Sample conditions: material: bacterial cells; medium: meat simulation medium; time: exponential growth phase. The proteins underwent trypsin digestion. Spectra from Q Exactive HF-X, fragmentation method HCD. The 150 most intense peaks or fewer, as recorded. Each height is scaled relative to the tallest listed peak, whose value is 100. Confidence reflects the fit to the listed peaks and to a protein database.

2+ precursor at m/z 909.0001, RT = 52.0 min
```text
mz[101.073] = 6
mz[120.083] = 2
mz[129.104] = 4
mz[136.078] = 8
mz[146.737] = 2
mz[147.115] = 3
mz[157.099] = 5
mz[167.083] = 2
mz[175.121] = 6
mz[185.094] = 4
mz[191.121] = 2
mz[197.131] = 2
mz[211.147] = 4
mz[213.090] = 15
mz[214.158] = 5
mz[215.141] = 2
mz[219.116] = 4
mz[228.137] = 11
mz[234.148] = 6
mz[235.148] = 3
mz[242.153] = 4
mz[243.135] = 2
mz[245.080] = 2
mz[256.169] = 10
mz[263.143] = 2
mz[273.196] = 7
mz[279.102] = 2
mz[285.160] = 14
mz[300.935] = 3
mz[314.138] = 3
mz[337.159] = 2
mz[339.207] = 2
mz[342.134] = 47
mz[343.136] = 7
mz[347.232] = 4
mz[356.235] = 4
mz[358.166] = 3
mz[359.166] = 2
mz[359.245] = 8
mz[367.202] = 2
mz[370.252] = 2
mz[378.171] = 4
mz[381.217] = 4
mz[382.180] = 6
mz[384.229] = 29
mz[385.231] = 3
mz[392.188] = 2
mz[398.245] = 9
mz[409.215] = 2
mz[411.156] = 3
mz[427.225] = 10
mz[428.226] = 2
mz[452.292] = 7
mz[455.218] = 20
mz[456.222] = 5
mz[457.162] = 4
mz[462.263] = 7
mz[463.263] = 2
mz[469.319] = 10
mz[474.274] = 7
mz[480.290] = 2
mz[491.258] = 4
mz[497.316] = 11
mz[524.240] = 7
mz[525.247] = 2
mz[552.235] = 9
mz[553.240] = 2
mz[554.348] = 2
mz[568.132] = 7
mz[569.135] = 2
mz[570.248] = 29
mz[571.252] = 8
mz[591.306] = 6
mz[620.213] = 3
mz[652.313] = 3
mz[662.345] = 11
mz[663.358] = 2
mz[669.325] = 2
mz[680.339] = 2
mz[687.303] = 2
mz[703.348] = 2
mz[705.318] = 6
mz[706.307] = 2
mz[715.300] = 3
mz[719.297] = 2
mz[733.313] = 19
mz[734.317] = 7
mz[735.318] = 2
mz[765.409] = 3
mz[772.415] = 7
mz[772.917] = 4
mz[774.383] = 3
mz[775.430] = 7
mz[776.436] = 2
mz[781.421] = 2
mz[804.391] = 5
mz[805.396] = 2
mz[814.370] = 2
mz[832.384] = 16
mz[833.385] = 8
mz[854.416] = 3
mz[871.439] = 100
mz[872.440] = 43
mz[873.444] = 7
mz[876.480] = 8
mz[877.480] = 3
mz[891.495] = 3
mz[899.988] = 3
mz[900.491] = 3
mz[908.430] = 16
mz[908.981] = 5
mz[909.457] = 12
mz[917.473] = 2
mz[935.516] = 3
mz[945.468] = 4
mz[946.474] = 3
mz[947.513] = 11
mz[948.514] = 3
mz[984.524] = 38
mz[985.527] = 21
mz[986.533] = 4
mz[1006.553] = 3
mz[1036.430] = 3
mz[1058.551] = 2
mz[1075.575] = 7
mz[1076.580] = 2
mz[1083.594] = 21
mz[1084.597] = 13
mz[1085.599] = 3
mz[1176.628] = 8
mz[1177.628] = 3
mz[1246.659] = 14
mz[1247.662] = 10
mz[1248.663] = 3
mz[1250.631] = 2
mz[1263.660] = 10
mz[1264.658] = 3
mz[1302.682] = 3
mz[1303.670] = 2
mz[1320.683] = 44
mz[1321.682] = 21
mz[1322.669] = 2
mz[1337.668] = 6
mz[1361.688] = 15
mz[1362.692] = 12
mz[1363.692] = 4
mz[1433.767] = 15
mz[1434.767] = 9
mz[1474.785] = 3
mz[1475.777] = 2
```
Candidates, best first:
* VGVQIGSTQATLAEDLSK, high, 99%
Elemental formula: C77H133N21O29
Monoisotopic mass: 1815.9578 Da
Precursor error: +15.3 ppm
Peak labels: 1320.683 -> y13+, 384.229 -> b4+, 1321.682 -> y13+ M+1, 1433.767 -> y14+, 285.160 -> int. GVQ, 662.345 -> y6+, 497.316 -> b5+, 947.513 -> y9+, 256.169 -> b3+, 1263.660 -> y12+, 469.319 -> a5+, 398.245 -> int. GVQI, 1434.767 -> y14+ M+1, 876.480 -> y8+, 1176.628 -> y11+, 462.263 -> y4+, 772.415 -> y15-H2O++, 775.430 -> y7+, 1075.575 -> y10+, 591.306 -> y5+, 234.148 -> y2+, 101.073 -> imm(Q), 157.099 -> b2+, 772.917 -> y15-H2O++ M+1, 129.104 -> a2+, 356.235 -> a4+, 347.232 -> y3+, 1264.658 -> y12+ M+1, 385.231 -> b4+ M+1, 948.514 -> y9+ M+1, 1302.682 -> y13-H2O+, 899.988 -> precursor-H2O++, 877.480 -> y8+ M+1, 358.166 -> int. EDL, 147.115 -> y1+, 1177.628 -> y11+ M+1, 900.491 -> precursor-H2O++ M+1, 1076.580 -> y10+ M+1, 367.202 -> b4-NH3+, 781.421 -> y15++, 480.290 -> b5-NH3+, 1058.551 -> y10-NH3+, 776.436 -> y7+ M+1, 463.263 -> y4+ M+1